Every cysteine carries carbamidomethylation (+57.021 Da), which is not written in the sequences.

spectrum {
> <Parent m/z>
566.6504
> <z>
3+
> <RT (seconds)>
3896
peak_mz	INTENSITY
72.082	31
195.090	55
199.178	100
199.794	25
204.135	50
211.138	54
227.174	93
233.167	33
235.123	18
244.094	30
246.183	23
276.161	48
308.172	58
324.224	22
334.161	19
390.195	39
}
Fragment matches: nothing assigned
Rank 1: not identified
Precursor neutral mass: 1696.929 Da

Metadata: Recorded for this sample: extract: tryptic peptide digest. Peptides were generated by digestion with trypsin. The experiment used timsTOF HT as its mass spectrometer.